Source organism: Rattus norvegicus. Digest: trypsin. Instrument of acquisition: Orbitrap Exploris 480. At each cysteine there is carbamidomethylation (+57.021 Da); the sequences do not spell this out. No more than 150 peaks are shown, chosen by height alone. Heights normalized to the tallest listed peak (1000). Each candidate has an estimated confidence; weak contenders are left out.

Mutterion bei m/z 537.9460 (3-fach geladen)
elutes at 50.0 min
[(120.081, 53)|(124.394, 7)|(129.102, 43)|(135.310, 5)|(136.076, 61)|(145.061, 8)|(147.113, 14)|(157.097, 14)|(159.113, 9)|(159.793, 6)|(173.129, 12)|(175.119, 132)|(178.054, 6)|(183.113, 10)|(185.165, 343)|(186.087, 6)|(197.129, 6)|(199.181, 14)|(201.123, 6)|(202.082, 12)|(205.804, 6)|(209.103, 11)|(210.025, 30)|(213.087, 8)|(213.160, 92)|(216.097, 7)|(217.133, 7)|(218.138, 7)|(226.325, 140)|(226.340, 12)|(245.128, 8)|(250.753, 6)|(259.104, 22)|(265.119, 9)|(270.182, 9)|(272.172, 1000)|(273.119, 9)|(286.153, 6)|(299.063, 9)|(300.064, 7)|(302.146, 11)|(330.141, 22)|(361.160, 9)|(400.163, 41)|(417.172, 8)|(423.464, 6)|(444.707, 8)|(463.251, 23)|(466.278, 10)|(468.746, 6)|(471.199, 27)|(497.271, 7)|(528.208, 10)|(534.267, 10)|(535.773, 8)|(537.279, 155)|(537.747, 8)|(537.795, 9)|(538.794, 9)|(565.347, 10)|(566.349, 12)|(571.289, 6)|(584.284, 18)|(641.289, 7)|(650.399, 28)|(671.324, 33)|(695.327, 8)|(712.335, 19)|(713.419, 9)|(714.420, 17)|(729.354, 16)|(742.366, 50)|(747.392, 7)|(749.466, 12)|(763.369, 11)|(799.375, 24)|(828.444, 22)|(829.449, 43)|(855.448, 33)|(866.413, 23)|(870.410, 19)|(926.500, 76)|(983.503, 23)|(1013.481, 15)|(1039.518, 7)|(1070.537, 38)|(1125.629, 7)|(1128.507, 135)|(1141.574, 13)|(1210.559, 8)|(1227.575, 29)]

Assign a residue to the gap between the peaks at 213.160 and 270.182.
The distance between the peaks is 57.022, which fits the residue mass of glycine (G), 57.021.

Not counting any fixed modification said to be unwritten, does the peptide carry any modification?
No modifications to list.

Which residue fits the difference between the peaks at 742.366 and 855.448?
The gap equals 113.082 and corresponds to leucine or isoleucine (L/I), which has a residue mass of 113.084.

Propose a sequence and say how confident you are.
{"IVGSNASQLAHFDPR": "99%"}

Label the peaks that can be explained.
120.081 imm F, 129.102 internal VG-CO, 145.061 internal GS, 157.097 internal VG, 175.119 y1+, 185.165 a2+, 186.087 internal NA, 202.082 internal SN, 209.103 internal AH, 213.087 internal DP, 213.160 b2+, 216.097 internal SQ, 259.104 internal GSN, 270.182 b3+, 272.172 y2+, 273.119 internal SNA, 330.141 internal GSNA, 400.163 internal HFD, 471.199 internal AHFD, 534.267 y4+, 535.773 y9++, 571.289 y10++, 671.324 y5+, 742.366 y6+, 855.448 y7+, 983.503 y8+, 1070.537 y9+, 1141.574 y10+